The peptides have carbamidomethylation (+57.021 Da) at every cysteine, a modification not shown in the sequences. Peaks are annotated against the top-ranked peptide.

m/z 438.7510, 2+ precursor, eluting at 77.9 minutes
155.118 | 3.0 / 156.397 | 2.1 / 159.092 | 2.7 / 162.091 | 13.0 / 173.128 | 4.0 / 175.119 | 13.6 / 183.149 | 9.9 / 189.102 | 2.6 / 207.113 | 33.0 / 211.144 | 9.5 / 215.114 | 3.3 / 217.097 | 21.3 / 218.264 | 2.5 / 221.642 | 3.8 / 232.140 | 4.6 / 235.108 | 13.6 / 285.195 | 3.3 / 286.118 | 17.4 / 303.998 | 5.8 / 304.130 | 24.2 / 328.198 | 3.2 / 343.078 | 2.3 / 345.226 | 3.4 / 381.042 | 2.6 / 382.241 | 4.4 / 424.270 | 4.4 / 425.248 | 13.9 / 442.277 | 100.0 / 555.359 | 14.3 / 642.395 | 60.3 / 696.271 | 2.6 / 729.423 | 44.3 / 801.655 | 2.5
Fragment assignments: 442.277 -> y4 | 642.395 -> y6 | 729.423 -> y7 | 207.113 -> a2 | 304.130 -> b3-H2O | 217.097 -> b2-H2O | 555.359 -> y5 | 425.248 -> y4-NH3 | 235.108 -> b2 | 175.119 -> y1 | 183.149 -> LP-CO internal | 211.144 -> LP internal | 232.140 -> y2 | 221.642 -> y4++ | 345.226 -> y3 | 215.114 -> y2-NH3 | 328.198 -> y3-NH3
Interpretation: FSSLPLGR
Estimated probability: 99%
Modifications: none; Chemical formula: C40H65N11O11; Theoretical neutral mass: 875.4865 Da; Error: +1.1 ppm; Matched intensity: 83%; Backbone bonds with an ion: 7 of 7; Protein match: Nicotinamide N-methyltransferase (NNMT, P40261); Protein's organism: Homo sapiens; Residues whose order the peaks leave open: none

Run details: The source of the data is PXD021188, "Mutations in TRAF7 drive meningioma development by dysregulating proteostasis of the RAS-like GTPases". In terms of species, the sample is from Homo sapiens. The study asks how loss of the E3 ubiquitin ligase TRAF7, mutated in meningioma, rewires the proteome of primary meningeal cells. These shotgun proteome runs likely compare TRAF7 knockdown (shTRAF7) with GFP control knockdown (shGFP), in triplicate. The sample: material: primary meningeal cells; extract: tryptic digest, total proteome. The peptides result from digestion with trypsin. Spectrometer: Q Exactive HF.